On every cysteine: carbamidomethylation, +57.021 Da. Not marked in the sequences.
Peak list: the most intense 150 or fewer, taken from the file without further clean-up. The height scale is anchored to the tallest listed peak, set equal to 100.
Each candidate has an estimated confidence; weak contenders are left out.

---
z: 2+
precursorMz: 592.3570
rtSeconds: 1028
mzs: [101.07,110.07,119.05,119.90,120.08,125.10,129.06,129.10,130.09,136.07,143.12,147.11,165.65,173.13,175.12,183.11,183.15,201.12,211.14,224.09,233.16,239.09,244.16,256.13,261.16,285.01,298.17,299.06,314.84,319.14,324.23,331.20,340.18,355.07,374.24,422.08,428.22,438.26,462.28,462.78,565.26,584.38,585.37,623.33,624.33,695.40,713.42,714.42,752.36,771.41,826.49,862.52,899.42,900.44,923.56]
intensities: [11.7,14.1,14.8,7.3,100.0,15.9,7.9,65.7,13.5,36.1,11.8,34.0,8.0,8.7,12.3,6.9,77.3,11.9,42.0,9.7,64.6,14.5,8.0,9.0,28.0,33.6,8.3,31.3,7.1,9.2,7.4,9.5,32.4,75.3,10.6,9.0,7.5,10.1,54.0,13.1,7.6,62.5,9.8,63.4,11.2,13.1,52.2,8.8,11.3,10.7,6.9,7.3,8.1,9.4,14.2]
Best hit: FLPIEPILNK (0.99)
Mods: none | Molecular formula: C58H94N12O14 | Calculated monoisotopic mass: 1182.7012 Da | Error: -1.5 ppm | Share of listed intensity explained: 45% | Bonds covered: 7 of 9 | Order not fixed by the main ion series: F1-L2, P6-I7
Identified fragments: y1 = 147.11; y3 = 374.24; y5 = 584.38; y6 = 713.42; y7 = 826.49; y8 2+ = 462.28; b2 = 261.16; b8 = 923.56; y1-H2O = 129.10; y1-NH3 = 130.09; y6-H2O = 695.40; a2 = 233.16; int LPI = 324.23; int PIE = 340.18; F immonium = 120.08; y6 iso1 = 714.42

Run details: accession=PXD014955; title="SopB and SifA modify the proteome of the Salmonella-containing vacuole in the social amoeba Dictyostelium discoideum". Organisms in this study: Dictyostelium discoideum and Salmonella enterica subsp. enterica serovar Typhimurium str. 14028S. Sample details: fraction: gel slice 2. The proteins were cleaved with trypsin. Setup: Q Exactive, HCD.